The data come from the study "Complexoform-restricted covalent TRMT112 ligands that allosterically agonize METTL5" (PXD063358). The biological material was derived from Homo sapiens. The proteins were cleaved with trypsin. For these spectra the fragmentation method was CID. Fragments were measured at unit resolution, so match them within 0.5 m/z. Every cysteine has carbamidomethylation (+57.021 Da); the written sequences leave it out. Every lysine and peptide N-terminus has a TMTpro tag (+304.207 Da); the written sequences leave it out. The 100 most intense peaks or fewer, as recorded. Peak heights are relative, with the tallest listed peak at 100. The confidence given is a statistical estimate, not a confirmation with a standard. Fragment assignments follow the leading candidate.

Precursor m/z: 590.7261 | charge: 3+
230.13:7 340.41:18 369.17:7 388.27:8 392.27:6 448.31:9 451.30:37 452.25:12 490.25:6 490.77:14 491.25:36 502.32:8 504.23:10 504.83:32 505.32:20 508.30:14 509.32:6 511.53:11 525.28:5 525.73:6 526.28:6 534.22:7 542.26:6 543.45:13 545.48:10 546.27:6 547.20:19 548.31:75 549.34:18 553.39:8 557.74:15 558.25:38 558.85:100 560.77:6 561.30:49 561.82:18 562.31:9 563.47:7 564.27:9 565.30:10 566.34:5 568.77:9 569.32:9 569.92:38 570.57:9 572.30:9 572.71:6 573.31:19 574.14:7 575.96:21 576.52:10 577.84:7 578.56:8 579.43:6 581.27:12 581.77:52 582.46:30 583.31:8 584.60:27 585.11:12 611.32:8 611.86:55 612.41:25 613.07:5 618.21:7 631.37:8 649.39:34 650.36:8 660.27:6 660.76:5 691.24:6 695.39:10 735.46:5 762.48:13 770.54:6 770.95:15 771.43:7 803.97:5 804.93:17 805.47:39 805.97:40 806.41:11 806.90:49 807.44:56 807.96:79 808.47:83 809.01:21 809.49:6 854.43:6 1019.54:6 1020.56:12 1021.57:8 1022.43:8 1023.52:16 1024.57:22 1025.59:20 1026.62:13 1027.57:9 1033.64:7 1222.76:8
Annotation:
| m/z | ion |
|---|---|
| 451.30 | y1+ |
| 548.31 | y2+ |
| 649.39 | y3+ |
| 762.48 | y4+ |
| 1033.64 | y7+ |
| 448.31 | b3++ |
| 504.83 | b4++ |
| 561.30 | b5++ |
| 1222.76 | b6+ |
| 611.86 | b6++ |
| 631.37 | y3-H2O+ |
| 452.25 | y1+ M+1 |
| 549.34 | y2+ M+1 |
| 650.36 | y3+ M+1 |
Peptide: KTGLITPK
Posterior probability: 99%
PTMs: only the fixed ones; Calculated mass: 1769.1596 Da; Intensity explained: 21%; Bonds covered: 6 of 7; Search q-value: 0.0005; Source protein: DNA mismatch repair protein Msh6 (MSH6, P52701); Protein positions: 923-930; Observed mass: 1769.156 Da